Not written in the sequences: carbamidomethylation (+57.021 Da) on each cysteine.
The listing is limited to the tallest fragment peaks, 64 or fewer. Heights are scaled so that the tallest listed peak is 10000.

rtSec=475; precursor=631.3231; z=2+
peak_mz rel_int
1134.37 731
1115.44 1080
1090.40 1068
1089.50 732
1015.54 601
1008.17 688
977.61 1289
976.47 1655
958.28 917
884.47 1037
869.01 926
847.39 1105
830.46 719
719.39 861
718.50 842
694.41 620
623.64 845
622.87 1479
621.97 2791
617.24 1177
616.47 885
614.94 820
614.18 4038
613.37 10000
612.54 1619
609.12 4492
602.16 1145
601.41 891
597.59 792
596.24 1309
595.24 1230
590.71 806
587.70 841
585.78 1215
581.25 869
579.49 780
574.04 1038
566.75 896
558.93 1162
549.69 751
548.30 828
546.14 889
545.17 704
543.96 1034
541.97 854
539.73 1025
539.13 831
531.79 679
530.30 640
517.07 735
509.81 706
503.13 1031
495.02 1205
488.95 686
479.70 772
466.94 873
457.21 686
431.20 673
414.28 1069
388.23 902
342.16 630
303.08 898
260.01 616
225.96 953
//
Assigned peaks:
303.08	y_2
479.70	y_8-H2O 2+
488.95	y_8 2+
503.13	y_4
613.37	b_6-H2O or y_5-H2O
718.50	y_6
847.39	y_7
976.47	y_8
977.61	y_8 M+1
1089.50	y_9
1115.44	b_10
Rank 1: TAIEESQAERK, secure, 99%
Formula: C51H88N16O21 | Share of listed intensity explained: 26% | Bond coverage: 7 of 10 | Stretches of unproven order: T1-A2, S6-Q7, A8-E9

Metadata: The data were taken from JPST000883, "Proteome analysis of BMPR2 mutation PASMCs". The sample comes from Mus musculus. Sample conditions: material: pulmonary artery smooth muscle cells; treatment: hypoxia. Protein cleavage by trypsin. Measurements were performed with Orbitrap Fusion ETD as the instrument. MS2 resolution: low (0.5 m/z tolerance).